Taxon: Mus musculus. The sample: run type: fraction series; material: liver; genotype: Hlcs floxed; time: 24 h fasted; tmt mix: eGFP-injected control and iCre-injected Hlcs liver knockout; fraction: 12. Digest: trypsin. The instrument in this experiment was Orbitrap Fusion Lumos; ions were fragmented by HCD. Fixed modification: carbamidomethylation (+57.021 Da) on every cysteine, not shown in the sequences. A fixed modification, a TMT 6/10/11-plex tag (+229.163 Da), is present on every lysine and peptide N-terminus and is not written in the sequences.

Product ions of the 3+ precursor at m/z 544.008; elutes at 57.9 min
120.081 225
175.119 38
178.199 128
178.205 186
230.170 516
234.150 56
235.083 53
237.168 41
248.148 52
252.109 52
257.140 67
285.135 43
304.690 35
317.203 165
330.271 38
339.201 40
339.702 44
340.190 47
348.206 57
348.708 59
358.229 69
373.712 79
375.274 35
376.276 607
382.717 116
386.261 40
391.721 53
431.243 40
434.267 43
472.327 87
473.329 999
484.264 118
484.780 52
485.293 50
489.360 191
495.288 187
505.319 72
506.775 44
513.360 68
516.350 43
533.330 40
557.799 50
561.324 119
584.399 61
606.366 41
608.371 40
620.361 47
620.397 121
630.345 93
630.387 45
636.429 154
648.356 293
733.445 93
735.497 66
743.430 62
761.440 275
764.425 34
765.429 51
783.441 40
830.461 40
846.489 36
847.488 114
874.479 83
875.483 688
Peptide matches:
#1 QHLSSIVFIK: 99%
Mods: only the fixed ones
Chemical formula: C71[13C]8H130N16[15N]2O18
Calculated monoisotopic mass: 1629.0020 Da
Bonds covered: 9 of 9
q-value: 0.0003
Protein match: Eukaryotic translation elongation factor 1 epsilon-1 (Eef1e1, Q9D1M4)
Observed mass: 1629.002 Da
Interpreted peaks: 376.28 = y1, 230.17 = tag ion, 120.08 = imm(F), 489.36 = y2, 495.29 = b2, 636.43 = y3, 382.72 = b5-H2O^2, 358.23 = b1, 735.50 = y4, 348.21 = b4^2, 391.72 = b5^2, 248.15 = b2^2, 339.20 = b4-H2O^2, 608.37 = b3, 304.69 = b3^2, 764.43 = b5-H2O